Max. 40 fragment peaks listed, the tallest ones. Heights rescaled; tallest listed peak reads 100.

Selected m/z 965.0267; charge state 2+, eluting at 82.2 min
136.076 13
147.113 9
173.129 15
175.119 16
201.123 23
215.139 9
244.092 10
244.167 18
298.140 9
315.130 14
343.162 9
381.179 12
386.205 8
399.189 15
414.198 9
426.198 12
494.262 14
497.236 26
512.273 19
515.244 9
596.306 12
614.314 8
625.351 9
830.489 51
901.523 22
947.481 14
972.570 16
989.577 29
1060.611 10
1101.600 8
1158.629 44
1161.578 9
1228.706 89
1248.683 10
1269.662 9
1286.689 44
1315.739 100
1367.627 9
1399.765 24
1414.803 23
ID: TVAGDAVSPAAPVVFTLSAR
Reliability: 90%
Other possibilities: none found
Formula: C86H141N23O27; Error: +1.1 ppm; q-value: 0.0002; Protein match: Mixed type I polyketide synthase-peptide synthetase (MXAN_3933, Q1D5G0); Location: 881-900; Precursor neutral mass: 1928.039 Da
Labelled peaks: 175.119 (y1), 989.577 (y9), 1060.611 (y10), 1228.706 (y12), 1315.739 (y13), 1414.803 (y14), 201.123 (b2), 515.244 (b6), 614.314 (b7), 426.198 (b5-H2O), 497.236 (b6-H2O), 596.306 (b7-H2O), 173.129 (a2), 244.167 (a3), 215.139 (internal TL), 244.092 (internal AGD), 315.130 (internal AGDA), 343.162 (internal VAGD)
Further peaks fit a co-eluting peptide: ESVTLIQGEAAPGAFVALR, 2+, precursor 965.03. Ions: 830.489 (y8), 901.523 (y9), 1101.600 (y11), 1158.629 (y12), 1286.689 (y13), 1399.765 (y14)

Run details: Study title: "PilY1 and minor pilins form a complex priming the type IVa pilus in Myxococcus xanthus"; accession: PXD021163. Source organism: Myxococcus xanthus DK 1622. The protein sample was treated with trypsin for digestion. MS instrument: Q Exactive.